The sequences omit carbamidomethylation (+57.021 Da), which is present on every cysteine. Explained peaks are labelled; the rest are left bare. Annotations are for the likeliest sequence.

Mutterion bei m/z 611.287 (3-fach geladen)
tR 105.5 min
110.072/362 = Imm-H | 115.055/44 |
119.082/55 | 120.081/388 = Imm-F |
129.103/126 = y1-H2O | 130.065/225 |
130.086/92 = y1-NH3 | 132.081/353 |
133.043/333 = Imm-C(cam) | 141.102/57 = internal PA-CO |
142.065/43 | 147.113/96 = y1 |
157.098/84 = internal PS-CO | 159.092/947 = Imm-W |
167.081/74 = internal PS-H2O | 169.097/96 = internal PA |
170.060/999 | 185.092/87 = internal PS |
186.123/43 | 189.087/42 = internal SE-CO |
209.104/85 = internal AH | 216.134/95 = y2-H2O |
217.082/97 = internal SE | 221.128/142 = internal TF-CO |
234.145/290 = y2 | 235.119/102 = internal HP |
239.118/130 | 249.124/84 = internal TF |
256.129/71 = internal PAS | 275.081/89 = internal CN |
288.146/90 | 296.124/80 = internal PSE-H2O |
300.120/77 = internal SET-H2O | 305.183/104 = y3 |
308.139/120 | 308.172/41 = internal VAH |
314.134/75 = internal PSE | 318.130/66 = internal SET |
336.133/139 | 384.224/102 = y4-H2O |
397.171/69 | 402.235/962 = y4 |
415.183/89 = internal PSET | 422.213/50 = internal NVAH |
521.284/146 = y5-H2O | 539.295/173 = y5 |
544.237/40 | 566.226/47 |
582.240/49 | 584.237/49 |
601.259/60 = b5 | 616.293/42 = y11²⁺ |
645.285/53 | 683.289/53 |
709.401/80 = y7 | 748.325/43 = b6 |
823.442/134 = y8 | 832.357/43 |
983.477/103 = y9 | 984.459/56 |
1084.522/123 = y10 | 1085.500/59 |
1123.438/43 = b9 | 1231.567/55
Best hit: WPSETFTCNVAHPASK
Chance of being right: 0.99
Modifications: only the fixed ones | Theoretical neutral mass: 1830.8359 Da | Intensity explained: 70% | Cleavages seen: 10 of 15 | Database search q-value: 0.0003 | Order not shown by the fragments: W1-T5, V10-A11

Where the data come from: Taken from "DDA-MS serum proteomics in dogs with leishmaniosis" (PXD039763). The specimen is from Canis lupus familiaris. Serum from healthy and Leishmania-infected dogs was pooled and processed by enrichment and fractionation to build a DDA spectral library for later SWATH-MS. Sample details: material: serum; extract: SCX elution 100 mM NH4HCO3. Proteins were digested with trypsin. Instrument = Q Exactive.